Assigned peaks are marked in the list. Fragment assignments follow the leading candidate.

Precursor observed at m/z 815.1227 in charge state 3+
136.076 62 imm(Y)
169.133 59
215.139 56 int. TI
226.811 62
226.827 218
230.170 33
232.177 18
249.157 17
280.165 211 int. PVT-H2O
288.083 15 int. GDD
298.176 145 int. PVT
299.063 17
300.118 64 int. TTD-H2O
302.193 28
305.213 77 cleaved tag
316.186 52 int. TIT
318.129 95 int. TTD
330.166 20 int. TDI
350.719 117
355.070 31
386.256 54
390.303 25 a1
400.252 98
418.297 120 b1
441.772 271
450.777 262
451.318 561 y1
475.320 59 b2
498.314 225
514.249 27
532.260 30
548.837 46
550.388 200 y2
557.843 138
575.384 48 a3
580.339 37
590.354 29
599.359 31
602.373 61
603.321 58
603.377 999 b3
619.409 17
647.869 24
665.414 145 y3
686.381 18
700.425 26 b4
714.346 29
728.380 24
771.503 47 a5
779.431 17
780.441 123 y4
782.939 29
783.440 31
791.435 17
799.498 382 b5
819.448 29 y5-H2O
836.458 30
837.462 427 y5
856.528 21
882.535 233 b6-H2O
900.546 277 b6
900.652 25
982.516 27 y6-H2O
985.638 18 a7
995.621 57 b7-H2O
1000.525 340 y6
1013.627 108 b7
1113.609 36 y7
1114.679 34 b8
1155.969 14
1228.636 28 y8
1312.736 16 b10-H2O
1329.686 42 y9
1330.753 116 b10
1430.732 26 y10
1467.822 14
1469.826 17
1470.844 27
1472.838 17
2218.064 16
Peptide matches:
- [TMTpro]-IGQPVTITTDIYGDDVK[TMTpro] (99%)
Error: -1.6 ppm
Bonds covered: 16 of 16
Observed mass: 2442.346 Da
Residues the ladder does not order: none

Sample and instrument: Digested with trypsin. Acquisition instrument: Orbitrap Fusion Lumos.